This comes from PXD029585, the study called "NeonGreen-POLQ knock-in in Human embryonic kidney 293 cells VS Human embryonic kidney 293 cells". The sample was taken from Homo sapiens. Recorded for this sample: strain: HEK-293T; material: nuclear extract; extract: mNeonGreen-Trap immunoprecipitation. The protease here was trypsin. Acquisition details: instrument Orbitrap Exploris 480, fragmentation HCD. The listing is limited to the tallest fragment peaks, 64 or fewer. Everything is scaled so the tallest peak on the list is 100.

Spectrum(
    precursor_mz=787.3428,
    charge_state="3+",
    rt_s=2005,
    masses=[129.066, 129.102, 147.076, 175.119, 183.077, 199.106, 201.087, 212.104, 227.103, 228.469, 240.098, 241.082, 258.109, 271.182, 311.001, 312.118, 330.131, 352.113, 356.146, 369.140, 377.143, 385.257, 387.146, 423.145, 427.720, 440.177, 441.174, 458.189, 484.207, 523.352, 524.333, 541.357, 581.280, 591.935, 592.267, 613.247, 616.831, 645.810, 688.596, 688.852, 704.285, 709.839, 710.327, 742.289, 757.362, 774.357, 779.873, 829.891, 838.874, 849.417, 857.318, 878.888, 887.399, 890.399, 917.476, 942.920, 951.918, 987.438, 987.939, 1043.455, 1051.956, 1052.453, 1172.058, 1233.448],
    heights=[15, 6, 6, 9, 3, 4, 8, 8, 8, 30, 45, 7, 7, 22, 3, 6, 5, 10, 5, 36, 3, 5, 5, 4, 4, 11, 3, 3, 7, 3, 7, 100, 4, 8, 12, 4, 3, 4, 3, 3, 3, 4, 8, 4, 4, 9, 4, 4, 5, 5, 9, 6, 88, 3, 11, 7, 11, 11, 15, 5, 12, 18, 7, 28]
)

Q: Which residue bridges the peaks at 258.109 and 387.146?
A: It works out to 129.037, which fits glutamate (E) (residue mass 129.043).

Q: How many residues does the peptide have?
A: It has 20 residues.

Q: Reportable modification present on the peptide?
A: No, nothing to report.

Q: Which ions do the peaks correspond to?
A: y1 +R (175.119) | y4 +PRL (541.357) | y4++ (271.182) | y8 (917.476) | y10++ +ED (581.280) | y12++ +QE (709.839) | y13++ +E (774.357) | y14++ +E (838.874) | y15++ +P (887.399) | y16++ +E (951.918) | y17++ +A (987.438) | y18++ +E (1051.956) | b2 +EQ (258.109) | b3 +E (387.146) | b4 +A (458.189) | y4-NH3 (524.333) | y15-NH3++ (878.888) | y16-H2O++ (942.920) | y18-NH3++ (1043.455) | b2-H2O (240.098) | b2-NH3 (241.082) | b3-H2O (369.140) | b4-H2O (440.177) | internal EA-H2O (183.077) | internal EP-CO (199.106) | internal EA (201.087) | internal EP (227.103) | internal EAE-H2O (312.118) | internal EAE (330.131) | internal EPE (356.146) | internal PEEQ (484.207) | internal PEEQE (613.247) | internal PEEQEE (742.289) | y17++ 13C (987.939) | y18++ 13C (1052.453)

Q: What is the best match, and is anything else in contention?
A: EQEAEPEEQEEDSSSDPRLR
Reliability: near certain, 99%
Competing matches: none in contention

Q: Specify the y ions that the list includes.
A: y1, y4, y8, y10, y12, y13, y14, y15, y16, y17 and y18.